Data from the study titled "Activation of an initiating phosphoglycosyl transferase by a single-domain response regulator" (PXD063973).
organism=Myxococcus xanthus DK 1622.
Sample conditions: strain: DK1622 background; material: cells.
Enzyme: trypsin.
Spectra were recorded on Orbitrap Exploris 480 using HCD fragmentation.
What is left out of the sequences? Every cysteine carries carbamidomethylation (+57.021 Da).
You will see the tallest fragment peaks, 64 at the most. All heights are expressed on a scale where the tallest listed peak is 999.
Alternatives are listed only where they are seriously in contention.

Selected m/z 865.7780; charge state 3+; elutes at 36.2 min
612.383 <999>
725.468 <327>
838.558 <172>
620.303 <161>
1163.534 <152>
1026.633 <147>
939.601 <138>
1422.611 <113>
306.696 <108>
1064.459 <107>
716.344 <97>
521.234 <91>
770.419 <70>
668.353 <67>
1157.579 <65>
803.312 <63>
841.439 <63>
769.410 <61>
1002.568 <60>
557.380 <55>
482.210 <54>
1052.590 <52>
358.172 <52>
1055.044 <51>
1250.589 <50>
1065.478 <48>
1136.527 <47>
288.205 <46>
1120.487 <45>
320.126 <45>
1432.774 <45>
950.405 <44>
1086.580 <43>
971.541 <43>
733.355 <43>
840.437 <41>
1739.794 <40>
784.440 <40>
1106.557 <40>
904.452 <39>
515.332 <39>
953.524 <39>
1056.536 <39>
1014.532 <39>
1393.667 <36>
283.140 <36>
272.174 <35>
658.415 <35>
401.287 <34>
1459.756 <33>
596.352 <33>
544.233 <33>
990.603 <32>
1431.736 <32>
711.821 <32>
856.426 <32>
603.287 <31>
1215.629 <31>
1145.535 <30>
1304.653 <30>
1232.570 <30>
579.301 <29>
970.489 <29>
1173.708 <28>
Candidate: TGAQYVGN(deam)SGGAVSGDFSTLIPGAVLR (leaning)
Peaks accounted for:
ion	m/z
y2	288.21
y5	515.33
y6	612.38
y6^2+	306.70
y7	725.47
y8	838.56
y9	939.60
y10	1026.63
y11	1173.71
y14	1432.77
b4	358.17
b5	521.23
b6	620.30
b12	1064.46
b13	1163.53
b14	1250.59
b16	1422.61
b6-NH3	603.29
b13-H2O	1145.54
b14-H2O	1232.57
int(GDF)	320.13